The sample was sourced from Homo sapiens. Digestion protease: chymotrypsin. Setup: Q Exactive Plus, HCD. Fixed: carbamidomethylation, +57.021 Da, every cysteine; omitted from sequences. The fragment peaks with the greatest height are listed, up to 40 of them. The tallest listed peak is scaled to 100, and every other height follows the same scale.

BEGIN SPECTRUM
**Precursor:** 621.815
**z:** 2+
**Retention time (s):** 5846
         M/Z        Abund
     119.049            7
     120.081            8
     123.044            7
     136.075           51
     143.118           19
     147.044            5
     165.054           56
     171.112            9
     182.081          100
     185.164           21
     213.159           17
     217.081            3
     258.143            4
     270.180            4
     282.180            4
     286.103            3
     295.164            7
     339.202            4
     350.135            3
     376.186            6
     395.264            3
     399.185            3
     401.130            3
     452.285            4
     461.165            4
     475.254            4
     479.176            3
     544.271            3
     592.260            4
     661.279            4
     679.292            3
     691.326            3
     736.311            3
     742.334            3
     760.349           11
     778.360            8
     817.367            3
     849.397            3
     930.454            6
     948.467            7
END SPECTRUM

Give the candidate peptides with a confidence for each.
VLFDSESIGIY
ID confidence: 99%

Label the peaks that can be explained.
y(1) 182.081 | y(2) 295.164 | b(2) 213.159 | b(4) 475.254 | b(6) 691.326 | b(7) 778.360 | b(9) 948.467 | b(5)-H2O 544.271 | b(7)-H2O 760.349 | b(9)-H2O 930.454 | a(2) 185.164 | IG-CO internal 143.118 | IG internal 171.112 | SE internal 217.081 | SIG internal 258.143 | FDS internal 350.135 | LFD internal 376.186 | FDSE internal 479.176 | imm(F) 120.081 | imm(Y) 136.075

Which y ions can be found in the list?
y1 and y2.